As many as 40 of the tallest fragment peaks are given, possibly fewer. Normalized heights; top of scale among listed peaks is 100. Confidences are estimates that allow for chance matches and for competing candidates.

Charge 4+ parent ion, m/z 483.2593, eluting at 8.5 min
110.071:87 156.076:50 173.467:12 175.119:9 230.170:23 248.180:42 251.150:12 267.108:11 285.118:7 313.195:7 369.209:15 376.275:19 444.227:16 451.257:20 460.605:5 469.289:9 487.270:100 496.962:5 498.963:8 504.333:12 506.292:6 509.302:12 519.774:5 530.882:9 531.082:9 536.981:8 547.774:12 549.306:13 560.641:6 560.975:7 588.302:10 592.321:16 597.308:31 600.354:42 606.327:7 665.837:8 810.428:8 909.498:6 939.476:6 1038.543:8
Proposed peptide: [TMT6plex]-AADLHVEK[TMT6plex]H[Carbamidomethyl]EEH, tentative, 55% or [TMT6plex]-AADLHVE[Carbamidomethyl]K[TMT6plex]HEEH, speculative, 15% or [TMT6plex]-AADLHVEK[TMT6plex]HE[Carbamidomethyl]EH, speculative, 15%
Protein's organism: Chaetomium thermophilum; Measured neutral mass: 1929.008 Da
Assigned peaks, assuming the first: 110.071 (immonium H) | 156.076 (y1) | 230.170 (intact tag) | 251.150 (LH internal) | 267.108 (y2-H2O) | 285.118 (y2) | 369.209 (b5^2) | 444.227 (y8^3) | 487.270 (b3) | 506.292 (b9^3) | 547.774 (y6^2) | 549.306 (b10^3) | 588.302 (y7-H2O^2) | 592.321 (b11^3) | 597.308 (y7^2) | 600.354 (b4) | 665.837 (y8^2) | 810.428 (EK[TMT6plex]H[Carbamidomethyl]E internal)

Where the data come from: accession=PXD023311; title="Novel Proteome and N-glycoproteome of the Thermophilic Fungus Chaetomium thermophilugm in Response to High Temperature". Sample: Thermochaetoides thermophila. The peptides come from proteins digested with trypsin. Setup: Q Exactive Plus, HCD.